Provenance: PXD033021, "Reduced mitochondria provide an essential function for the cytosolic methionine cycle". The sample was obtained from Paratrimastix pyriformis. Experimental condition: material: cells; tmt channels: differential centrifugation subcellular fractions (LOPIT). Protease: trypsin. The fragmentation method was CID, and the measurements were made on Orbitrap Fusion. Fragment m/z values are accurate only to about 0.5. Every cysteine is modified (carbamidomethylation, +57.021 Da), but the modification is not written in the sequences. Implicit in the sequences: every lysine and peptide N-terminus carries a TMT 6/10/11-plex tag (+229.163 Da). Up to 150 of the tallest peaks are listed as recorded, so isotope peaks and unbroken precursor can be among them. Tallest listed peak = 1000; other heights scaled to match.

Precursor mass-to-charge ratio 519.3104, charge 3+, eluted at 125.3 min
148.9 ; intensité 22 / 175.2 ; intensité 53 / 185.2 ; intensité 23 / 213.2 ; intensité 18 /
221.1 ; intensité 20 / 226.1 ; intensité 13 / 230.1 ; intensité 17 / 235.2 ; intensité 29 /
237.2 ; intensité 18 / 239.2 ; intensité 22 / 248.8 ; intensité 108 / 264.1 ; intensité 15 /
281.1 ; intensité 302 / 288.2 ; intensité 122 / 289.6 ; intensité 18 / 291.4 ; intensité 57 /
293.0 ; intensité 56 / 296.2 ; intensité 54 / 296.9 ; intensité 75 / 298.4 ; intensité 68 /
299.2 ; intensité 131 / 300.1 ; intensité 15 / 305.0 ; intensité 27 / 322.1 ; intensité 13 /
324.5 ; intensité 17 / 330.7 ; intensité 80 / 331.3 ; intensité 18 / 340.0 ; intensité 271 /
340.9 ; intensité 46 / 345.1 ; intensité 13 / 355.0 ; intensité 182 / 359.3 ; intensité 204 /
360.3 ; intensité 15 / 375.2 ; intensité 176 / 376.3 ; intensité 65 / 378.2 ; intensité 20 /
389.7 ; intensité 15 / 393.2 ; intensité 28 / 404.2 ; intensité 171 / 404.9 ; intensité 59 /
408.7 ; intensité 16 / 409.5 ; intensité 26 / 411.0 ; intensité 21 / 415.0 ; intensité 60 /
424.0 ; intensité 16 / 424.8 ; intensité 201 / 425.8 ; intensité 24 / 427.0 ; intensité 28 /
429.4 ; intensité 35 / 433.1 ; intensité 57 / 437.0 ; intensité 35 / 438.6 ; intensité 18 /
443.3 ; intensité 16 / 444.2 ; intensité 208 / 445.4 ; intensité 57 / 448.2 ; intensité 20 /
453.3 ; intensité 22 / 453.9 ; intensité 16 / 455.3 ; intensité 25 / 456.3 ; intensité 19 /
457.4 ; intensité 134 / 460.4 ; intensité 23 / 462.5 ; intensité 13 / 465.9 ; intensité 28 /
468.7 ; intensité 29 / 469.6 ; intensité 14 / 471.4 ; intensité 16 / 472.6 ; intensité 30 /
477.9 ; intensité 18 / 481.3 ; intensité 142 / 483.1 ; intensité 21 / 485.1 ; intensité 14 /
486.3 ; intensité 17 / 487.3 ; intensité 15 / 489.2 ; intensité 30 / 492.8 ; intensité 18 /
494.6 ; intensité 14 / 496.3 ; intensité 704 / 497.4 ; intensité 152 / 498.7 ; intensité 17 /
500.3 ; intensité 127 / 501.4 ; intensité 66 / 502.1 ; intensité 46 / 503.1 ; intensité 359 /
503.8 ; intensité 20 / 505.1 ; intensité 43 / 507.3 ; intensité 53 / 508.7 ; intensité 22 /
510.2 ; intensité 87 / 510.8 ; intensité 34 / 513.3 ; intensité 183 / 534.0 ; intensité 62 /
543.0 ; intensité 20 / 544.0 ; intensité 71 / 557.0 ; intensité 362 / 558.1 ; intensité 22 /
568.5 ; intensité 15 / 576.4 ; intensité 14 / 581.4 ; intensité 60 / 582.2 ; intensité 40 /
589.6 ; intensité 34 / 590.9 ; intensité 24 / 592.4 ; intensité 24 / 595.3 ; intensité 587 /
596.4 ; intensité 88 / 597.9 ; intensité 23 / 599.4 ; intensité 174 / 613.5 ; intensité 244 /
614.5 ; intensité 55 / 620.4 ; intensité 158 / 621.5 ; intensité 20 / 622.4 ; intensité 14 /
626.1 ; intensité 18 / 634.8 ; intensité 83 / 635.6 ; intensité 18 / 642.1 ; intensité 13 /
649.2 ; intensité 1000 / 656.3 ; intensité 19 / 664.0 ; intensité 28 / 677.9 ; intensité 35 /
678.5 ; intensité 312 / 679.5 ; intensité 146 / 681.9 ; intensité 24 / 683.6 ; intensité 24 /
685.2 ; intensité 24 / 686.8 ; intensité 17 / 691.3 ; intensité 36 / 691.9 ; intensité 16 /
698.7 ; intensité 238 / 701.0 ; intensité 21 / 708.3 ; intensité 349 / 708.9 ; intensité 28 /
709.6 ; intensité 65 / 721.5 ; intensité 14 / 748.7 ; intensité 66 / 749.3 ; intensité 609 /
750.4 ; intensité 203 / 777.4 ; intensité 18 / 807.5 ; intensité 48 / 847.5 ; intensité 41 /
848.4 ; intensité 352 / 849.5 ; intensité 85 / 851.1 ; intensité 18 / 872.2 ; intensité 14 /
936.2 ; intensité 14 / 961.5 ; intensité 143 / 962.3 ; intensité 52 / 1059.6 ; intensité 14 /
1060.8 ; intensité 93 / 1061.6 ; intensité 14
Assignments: 175.2 -> y1 | 288.2 -> y2 | 359.3 -> y3 | 496.3 -> y4 | 248.8 -> y4^2+ | 595.3 -> y5 | 708.3 -> y6 | 355.0 -> y6^2+ | 807.5 -> y7 | 404.2 -> y7^2+ | 457.4 -> b3 | 620.4 -> b4 | 749.3 -> b5 | 375.2 -> b5^2+ | 848.4 -> b6 | 424.8 -> b6^2+ | 961.5 -> b7 | 481.3 -> b7^2+ | 599.4 -> b9^2+ | 634.8 -> b10^2+ | 513.3 -> parent-H2O^3+ | 360.3 -> y3 iso1 | 497.4 -> y4 iso1 | 596.4 -> y5 iso1 | 621.5 -> b4 iso1 | 750.4 -> b5 iso1 | 849.5 -> b6 iso1
Candidate: GGIYEVLVHALR - secure, 99%
Modified residues: only the fixed ones | Error: +0.6 ppm | Intensity explained: 44% | Backbone bonds with an ion: 9 of 11 | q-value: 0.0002 | From protein: D-serine dehydratase (PAPYR_1304, A0ABQ8UX33) | Species: Paratrimastix pyriformis | Precursor neutral mass: 1554.909 Da | Stretches of unproven order: G1-I3